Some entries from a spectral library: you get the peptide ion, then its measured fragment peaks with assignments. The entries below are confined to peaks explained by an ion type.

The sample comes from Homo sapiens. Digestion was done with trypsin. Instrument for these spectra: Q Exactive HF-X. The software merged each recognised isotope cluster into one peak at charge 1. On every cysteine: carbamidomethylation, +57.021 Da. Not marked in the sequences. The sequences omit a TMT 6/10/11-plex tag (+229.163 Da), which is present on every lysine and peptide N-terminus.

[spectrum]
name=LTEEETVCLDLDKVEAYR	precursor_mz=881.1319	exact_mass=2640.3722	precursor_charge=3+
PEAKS
102.055 = 3 (E immonium), 112.087 = 1 (R-NH3 immonium), 133.043 = 3 (C(cam) immonium), 136.076 = 5 (Y immonium),
158.092 = 2 (y1-NH3), 175.119 = 15 (y1), 230.170 = 25 (intact tag), 315.259 = 4 (a1),
321.155 = 2 (y2-NH3), 330.166 = 3 (internal-ETV), 343.254 = 7 (b1), 360.140 = 1 (internal-TEE),
389.148 = 2 (internal-CLD), 409.220 = 7 (y3), 444.303 = 3 (b2), 538.263 = 2 (y4),
545.348 = 1 (a3), 555.311 = 1 (y7²⁺), 573.345 = 4 (b3), 586.377 = 1 (internal-LDK),
637.329 = 2 (y5), 702.389 = 5 (b4), 725.905 = 1 (y10²⁺), 803.435 = 1 (a5),
831.430 = 7 (b5), 914.467 = 5 (b6-H2O), 932.478 = 8 (b6), 994.589 = 22 (y6),
1013.531 = 1 (b7-H2O), 1031.546 = 4 (b7), 1109.611 = 1 (y7), 1191.574 = 1 (b8),
1222.700 = 18 (y8), 1304.656 = 1 (b9), 1337.728 = 4 (y9), 1419.688 = 4 (b10),
1450.799 = 2 (y10), 1610.839 = 3 (y11), 1647.803 = 3 (b12), 1709.908 = 2 (y12),
1810.959 = 3 (y13), 1939.997 = 2 (y14), 2069.045 = 2 (y15), 2104.120 = 1 (b14),
2233.164 = 4 (b15), 2299.129 = 5 (y17), 2304.199 = 2 (b16), 2641.382 = 100 (precursor)
Confidence: 99%

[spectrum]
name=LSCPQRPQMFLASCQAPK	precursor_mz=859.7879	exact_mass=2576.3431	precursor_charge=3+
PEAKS
101.071 = 2 (Q immonium), 120.081 = 1 (F immonium), 133.043 = 2 (C(cam) immonium), 230.170 = 29 (intact tag),
315.259 = 5 (a1), 343.254 = 7 (b1), 376.275 = 9 (y1), 430.286 = 4 (b2),
473.328 = 37 (y2), 544.368 = 9 (y3), 562.322 = 2 (a3), 590.316 = 8 (b3),
598.823 = 1 (b8²⁺), 655.398 = 1 (y4-NH3), 672.426 = 2 (y4), 832.449 = 3 (y5),
919.487 = 4 (y6), 954.506 = 4 (b6-NH3), 971.528 = 4 (b6), 990.529 = 4 (y7),
1103.607 = 1 (y8), 1299.685 = 3 (a9), 1327.682 = 3 (b9), 1446.751 = 3 (a10),
1474.750 = 8 (b10), 1559.839 = 3 (a11), 1587.833 = 8 (b11), 1606.819 = 3 (y12),
1658.867 = 9 (b12), 1745.901 = 3 (b13), 1877.938 = 3 (a14), 1905.935 = 3 (b14),
2005.999 = 6 (a15), 2033.992 = 12 (b15), 2105.031 = 5 (b16), 2235.104 = 12 (y17),
2577.348 = 100 (precursor)
Confidence: 99%